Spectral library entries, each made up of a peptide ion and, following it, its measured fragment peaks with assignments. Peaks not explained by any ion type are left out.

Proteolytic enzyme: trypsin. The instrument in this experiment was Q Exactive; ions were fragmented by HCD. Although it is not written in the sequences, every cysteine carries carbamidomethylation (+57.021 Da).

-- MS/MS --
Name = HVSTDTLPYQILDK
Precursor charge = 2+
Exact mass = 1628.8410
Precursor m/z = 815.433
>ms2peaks
209.140;100% a(2)+,237.135;56% b(2)+,389.183;48% int PYQ,129.102;33% y(1)-H2O+,876.484;31% y(7)+,754.374;25% b(7)+
147.113;21% y(1)+,136.076;19% immonium Y,262.140;18% y(2)+,502.267;17% int LPYQ,130.086;14% y(1)-NH3+,375.224;13% y(3)+
261.124;12% int PY,736.364;11% b(7)-H2O+,488.310;10% y(4)+,233.129;9% int PY-CO,1393.724;9% y(12)+,730.380;8% int PYQILD
1142.548;7% b(10)+,623.282;6% b(6)-H2O+,641.289;6% b(6)+,726.380;6% a(7)+,244.130;6% y(2)-H2O+,197.129;5% int TL-H2O
540.242;5% b(5)+,201.124;5% int LD-CO,242.151;5% int QI,215.140;5% int TL,1014.483;5% b(9)+,616.371;4% y(5)+
292.130;4% int YQ,405.163;4% int STDT,229.118;4% int LD,599.346;4% y(5)-NH3+,324.167;3% b(3)+,859.461;3% y(7)-NH3+
214.156;3% int QI-CO
Confidence in the match: very strong, 99%

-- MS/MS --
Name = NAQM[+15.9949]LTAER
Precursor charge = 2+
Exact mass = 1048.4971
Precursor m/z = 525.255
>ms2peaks
175.119;100% y(1)+,158.093;85% a(2)+,672.366;81% y(6)-CH4SO+,476.247;77% y(4)+,589.331;76% y(5)+,800.425;46% y(7)-CH4SO+
186.087;38% b(2)+,375.199;34% y(3)+,736.365;24% y(6)+,423.710;19% y(7)-H2O++,297.120;15% b(3)-NH3+,314.145;14% b(3)+
864.424;13% y(7)+,169.061;11% b(2)-NH3+
Confidence in the match: very strong, 99%

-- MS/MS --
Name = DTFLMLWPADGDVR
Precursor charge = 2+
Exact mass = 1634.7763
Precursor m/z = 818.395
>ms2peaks
274.188;100% y(2)+,120.081;69% immonium F,729.354;61% y(7)+,346.140;51% b(3)-H2O+,915.434;35% y(8)+,364.151;31% b(3)+
446.236;30% y(4)+,175.119;27% y(1)+,1028.517;22% y(9)+,477.236;19% b(4)+,1159.557;17% y(10)+,261.160;12% int FL
217.082;11% b(2)+,245.132;9% int LM,456.173;9% int PADGD,199.072;9% b(2)-H2O+,249.123;9% int TF,159.092;8% immonium W
217.137;7% int LM-CO,233.165;6% int FL-CO,712.328;6% y(7)-NH3+,362.208;5% int TFL,608.276;5% b(5)+,300.172;5% int LW
221.129;5% int TF-CO,189.087;5% a(2)+,158.092;4% y(1)-NH3+,1272.643;4% y(11)+,257.164;4% y(2)-NH3+,897.420;4% y(8)-H2O+
459.226;4% b(4)-H2O+
Confidence in the match: very strong, 99%

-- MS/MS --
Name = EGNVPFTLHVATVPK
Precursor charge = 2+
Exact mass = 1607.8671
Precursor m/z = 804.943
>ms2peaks
283.104;100% b(3)-H2O+,301.115;95% b(3)+,244.166;82% y(2)+,129.102;45% y(1)-H2O+,695.389;40% int PFTLHV,596.319;35% int PFTLH
169.061;34% b(2)-H2O+,147.113;33% y(1)+,1209.701;26% y(11)+,120.081;25% immonium F,226.155;21% y(2)-H2O+,372.189;18% a(4)+
605.351;16% y(11)++,130.086;16% y(1)-NH3+,187.072;16% b(2)+,346.177;13% int PFT,751.448;10% y(7)+,515.322;8% y(5)+
328.166;8% int PFT-H2O,400.183;8% b(4)+,614.388;7% y(6)+,965.576;7% y(9)+
Confidence in the match: very strong, 99%

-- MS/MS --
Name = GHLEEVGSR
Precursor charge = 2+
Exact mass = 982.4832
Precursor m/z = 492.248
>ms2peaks
195.088;100% b(2)+,167.093;40% a(2)+,676.327;15% y(6)+,175.119;14% y(1)+,418.241;13% y(4)+,789.410;12% y(7)+
129.102;11% int VG-CO,547.284;10% y(5)+,308.171;8% b(3)+,243.133;8% int LE,158.092;7% y(1)-NH3+,302.145;7% y(3)-NH3+
319.172;6% y(3)+,372.177;5% int LEE,290.160;4% b(3)-H2O+,223.155;4% int HL-CO,401.214;4% y(4)-NH3+,251.150;3% int HL
259.092;3% int EE,215.138;3% int LE-CO,658.320;3% y(6)-H2O+,245.122;1% y(2)-NH3+,437.211;1% b(4)+,157.097;1% int VG
Confidence in the match: very strong, 99%

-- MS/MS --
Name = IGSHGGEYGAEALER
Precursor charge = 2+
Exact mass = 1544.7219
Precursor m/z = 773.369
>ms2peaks
1151.534;100% y(11)+,175.119;44% y(1)+,1094.512;40% y(10)+,644.800;32% y(12)++,908.448;32% y(8)+,745.385;25% y(7)+
367.208;18% a(4)+,488.284;17% y(4)+,195.088;15% int HG,225.099;14% int SH,282.120;11% int GSH,197.104;10% int SH-CO
1037.492;10% y(9)+,716.825;8% y(14)++,635.795;8% y(12)-H2O++,264.111;7% int GSH-H2O,395.204;7% b(4)+,158.093;6% y(1)-NH3+
136.076;6% immonium Y,617.327;6% y(5)+,171.113;5% b(2)+,638.289;5% b(7)+,339.141;5% int GSHG,377.194;5% b(4)-H2O+
452.226;4% b(5)+,381.151;4% int HGGE,287.135;4% y(2)-NH3+,304.162;4% y(2)+,417.246;4% y(3)+,258.145;4% b(3)+
764.360;4% precursor-H2O++,207.087;4% int SH-H2O,167.093;3% int HG-CO,424.228;3% a(5)+,610.296;3% a(7)+,1133.516;3% y(11)-H2O+
801.348;3% b(8)+,1288.588;3% y(12)+
Confidence in the match: very strong, 99%